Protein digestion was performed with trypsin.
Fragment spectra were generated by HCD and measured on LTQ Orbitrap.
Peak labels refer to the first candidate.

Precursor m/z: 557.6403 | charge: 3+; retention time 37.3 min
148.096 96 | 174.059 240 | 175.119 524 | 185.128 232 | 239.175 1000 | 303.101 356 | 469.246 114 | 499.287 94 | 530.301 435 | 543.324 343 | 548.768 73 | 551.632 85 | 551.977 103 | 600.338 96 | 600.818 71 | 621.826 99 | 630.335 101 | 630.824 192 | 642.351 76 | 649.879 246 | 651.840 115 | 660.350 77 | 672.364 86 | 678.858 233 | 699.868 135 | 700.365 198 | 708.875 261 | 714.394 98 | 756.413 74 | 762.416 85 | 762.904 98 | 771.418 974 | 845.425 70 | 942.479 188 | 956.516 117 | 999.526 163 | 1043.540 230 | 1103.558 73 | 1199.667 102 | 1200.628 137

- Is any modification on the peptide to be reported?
  Yes. What should be reported: dimethylation on the N-terminus and dimethylation on K5.

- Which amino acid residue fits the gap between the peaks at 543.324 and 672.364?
  The gap equals 129.040 and corresponds to glutamate (E), which has a residue mass of 129.043.

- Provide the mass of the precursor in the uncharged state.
  First m/z − 1.00728, then × 3: 1669.899 Da.

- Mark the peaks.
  {"y1": 175.12, "y5": 543.32, "y6": 672.36, "y10": 956.52, "y11": 1043.54, "y12": 1199.67, "y12++": 600.34, "y13++": 649.88, "y14++": 714.39, "y15++": 771.42, "y15-H2O++": 762.42, "y15-NH3++": 762.90, "parent-H2O+++": 551.63, "internal NEVK(me2)": 499.29}

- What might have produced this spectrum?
  1. (me2)-TNEVK(me2)SGGAVEPLGTR (0.90)

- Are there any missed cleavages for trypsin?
  No missed cleavages.